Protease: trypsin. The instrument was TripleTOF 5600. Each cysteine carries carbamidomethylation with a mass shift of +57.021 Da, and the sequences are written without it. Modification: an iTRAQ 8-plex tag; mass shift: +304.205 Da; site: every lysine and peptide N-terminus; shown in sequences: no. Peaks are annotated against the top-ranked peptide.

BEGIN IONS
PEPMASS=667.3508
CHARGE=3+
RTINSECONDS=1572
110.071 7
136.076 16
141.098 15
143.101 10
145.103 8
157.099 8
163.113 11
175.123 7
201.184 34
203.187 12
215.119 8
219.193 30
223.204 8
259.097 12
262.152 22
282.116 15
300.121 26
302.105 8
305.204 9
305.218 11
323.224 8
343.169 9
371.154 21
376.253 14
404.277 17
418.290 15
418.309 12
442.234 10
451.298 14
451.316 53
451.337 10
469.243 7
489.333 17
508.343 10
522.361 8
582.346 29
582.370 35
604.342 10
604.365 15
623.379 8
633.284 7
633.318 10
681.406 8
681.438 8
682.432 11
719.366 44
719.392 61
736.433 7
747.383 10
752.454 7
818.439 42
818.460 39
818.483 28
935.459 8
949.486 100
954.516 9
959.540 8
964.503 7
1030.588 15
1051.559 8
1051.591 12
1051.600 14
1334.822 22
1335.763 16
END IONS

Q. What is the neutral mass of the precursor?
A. Take the m/z, subtract 1.00728, multiply what remains by 3, and you get 1999.031 Da.

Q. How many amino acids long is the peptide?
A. Residues: 13.

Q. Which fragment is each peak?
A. 300.121 (int PSD); 371.154 (int PSDA); 418.290 (b1); 451.316 (y1); 469.243 (y6-NH3 2+); 489.333 (b2); 582.370 (y2); 604.365 (b3); 681.438 (y3); 719.392 (b4); 752.454 (y4); 818.460 (b5); 949.486 (b6); 954.516 (y6); 1051.591 (y7)

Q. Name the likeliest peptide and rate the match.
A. IADDVMPSDAVMK
Confidence in the match: very strong
Other candidates: none in contention

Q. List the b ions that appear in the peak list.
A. b1, b2, b3, b4, b5 and b6.

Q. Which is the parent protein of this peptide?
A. Serine aminopeptidase S33 domain-containing protein (Ahy_A05g022244, A0A445D078), residues 264 to 276; the same sequence is also encoded elsewhere (other genes: 1).